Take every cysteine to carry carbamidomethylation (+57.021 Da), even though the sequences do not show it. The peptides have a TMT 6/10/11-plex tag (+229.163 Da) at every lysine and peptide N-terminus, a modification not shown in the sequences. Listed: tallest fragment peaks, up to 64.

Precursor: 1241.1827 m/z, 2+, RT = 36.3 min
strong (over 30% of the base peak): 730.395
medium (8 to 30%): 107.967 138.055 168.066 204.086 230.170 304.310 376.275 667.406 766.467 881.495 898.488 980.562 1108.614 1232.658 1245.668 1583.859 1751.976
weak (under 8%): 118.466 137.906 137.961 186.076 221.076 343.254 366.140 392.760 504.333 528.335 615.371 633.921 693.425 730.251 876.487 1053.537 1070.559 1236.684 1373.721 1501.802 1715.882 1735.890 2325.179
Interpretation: LGQSDPAPLQHQVDVYQK, probability 99%
Modified residues: only the fixed ones; Molecular formula: C105[13C]8H179N27[15N]2O33; Calculated mass: 2480.3429 Da; Bond coverage: 14 of 17; Neutral mass: 2480.351 Da; Order taken from the database: G2-Q3, P6-A7, P8-L9
Peak identities:
m/z 730.395: b5
m/z 1751.976: y13
m/z 766.467: y4
m/z 230.170: intact tag
m/z 898.488: b7
m/z 1583.859: y11
m/z 376.275: y1
m/z 881.495: y5
m/z 1108.614: b9
m/z 667.406: y3
m/z 980.562: y6
m/z 1232.658: precursor-NH3++
m/z 1245.668: y8
m/z 504.333: y2
m/z 876.487: y13++
m/z 343.254: b1
m/z 528.335: b3
m/z 1236.684: b10
m/z 615.371: b4
m/z 1715.882: b14
m/z 1501.802: b12
m/z 1373.721: b11
m/z 1053.537: b17++

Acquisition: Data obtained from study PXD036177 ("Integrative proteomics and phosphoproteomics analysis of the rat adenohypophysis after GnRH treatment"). Source species: Rattus norvegicus. Sample details: material: adenohypophysis; multiplexed conditions: negative control and GnRH (gonadorelin) treated. Proteins were cut into peptides with trypsin. The measurements used Q Exactive HF as the mass spectrometer and HCD for fragmentation.